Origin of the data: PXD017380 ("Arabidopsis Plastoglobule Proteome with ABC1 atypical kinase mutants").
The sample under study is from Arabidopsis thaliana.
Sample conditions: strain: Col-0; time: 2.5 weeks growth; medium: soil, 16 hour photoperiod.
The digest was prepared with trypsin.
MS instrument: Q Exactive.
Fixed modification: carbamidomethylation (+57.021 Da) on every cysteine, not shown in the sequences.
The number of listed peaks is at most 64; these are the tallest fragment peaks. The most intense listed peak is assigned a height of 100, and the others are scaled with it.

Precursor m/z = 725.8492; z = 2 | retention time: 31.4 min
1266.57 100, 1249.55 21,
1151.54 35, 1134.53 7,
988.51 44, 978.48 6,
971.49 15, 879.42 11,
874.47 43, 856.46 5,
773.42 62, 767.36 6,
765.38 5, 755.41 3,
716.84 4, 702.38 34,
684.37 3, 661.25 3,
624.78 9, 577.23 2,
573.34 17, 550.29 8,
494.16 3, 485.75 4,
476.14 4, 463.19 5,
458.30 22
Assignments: y(9)-H2O++ 485.75, int(DM(+31.99)NT) 494.16, y(5) 573.34, b(5) 577.23, y(11)-H2O++ 624.78, b(6)-NH3 661.25, y(6)-H2O 684.37, y(6) 702.38, prec-H2O++ 716.84, y(7)-H2O 755.41, y(7) 773.42, y(8)-H2O 856.46, y(8) 874.47, y(9)-NH3 971.49, y(9) 988.51, y(10) 1151.54, y(11)-NH3 1249.55, y(11) 1266.57
Possible identities:
- ALDM(+31.99)NTAEDAIVR 90%
Modifications: dioxidation on M4 | Precursor mass error: +4.7 ppm | Protein match: Thiamine thiazole synthase, chloroplastic (THI1, Q38814) | Location: 259-271 | Organism: Arabidopsis thaliana | Residues whose order the peaks leave open: A1-L2, D9-R13